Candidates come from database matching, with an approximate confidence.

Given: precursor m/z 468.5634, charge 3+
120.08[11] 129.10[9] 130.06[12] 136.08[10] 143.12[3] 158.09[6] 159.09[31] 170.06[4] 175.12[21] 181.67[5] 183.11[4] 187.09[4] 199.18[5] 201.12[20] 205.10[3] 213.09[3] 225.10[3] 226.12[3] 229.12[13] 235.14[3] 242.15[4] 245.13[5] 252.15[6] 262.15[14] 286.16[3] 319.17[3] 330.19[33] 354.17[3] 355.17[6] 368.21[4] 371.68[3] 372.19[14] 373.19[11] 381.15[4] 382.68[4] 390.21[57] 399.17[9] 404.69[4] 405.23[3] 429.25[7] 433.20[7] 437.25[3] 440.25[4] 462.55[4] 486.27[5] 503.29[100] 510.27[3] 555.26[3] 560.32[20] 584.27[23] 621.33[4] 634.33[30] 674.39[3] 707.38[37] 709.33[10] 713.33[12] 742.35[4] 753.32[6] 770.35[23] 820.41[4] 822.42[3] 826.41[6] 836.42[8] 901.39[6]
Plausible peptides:
1. KNEPDWMLQSR (very strong)
Formula: C60H94N18O19S
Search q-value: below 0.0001
Protein's organism: Mycobacterium tuberculosis
Neutral mass: 1402.668 Da
Peak labels:
120.08[11][?] 129.10[9][?] 130.06[12][?] 136.08[10][?] 143.12[3][?] 158.09[6][y1-NH3] 159.09[31][imm W] 170.06[4][?] 175.12[21][y1] 181.67[5][?] 183.11[4][?] 187.09[4][?] 199.18[5][?] 201.12[20][?] 205.10[3][?] 213.09[3][int. PD] 225.10[3][?] 226.12[3][b2-NH3] 229.12[13][?] 235.14[3][?] 242.15[4][int. LQ] 245.13[5][y2-NH3] 252.15[6][y4^2+] 262.15[14][y2] 286.16[3][?] 319.17[3][?] 330.19[33][?] 354.17[3][b3-H2O] 355.17[6][?] 368.21[4][?] 371.68[3][?] 372.19[14][b3] 373.19[11][y3-NH3] 381.15[4][?] 382.68[4][?] 390.21[57][y3] 399.17[9][int. PDW] 404.69[4][?] 405.23[3][?] 429.25[7][?] 433.20[7][?] 437.25[3][?] 440.25[4][?] 462.55[4][parent-H2O^3+] 486.27[5][y4-NH3] 503.29[100][y4] 510.27[3][?] 555.26[3][?] 560.32[20][?] 584.27[23][b5] 621.33[4][?] 634.33[30][y5] 674.39[3][?] 707.38[37][?] 709.33[10][?] 713.33[12][?] 742.35[4][a6] 753.32[6][b6-NH3] 770.35[23][b6] 820.41[4][y6] 822.42[3][?] 826.41[6][?] 836.42[8][?] 901.39[6][b7]
Probably co-isolated: VEFGIASGR (2+), giving b2 229.12, y3 319.17, y6 560.32, y7 707.38, y8 836.42

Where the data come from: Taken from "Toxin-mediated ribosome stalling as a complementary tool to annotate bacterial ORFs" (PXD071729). The sample analysed here came from Mycobacterium tuberculosis H37Rv. The protein sample was treated with trypsin for digestion. The data come from Orbitrap Eclipse.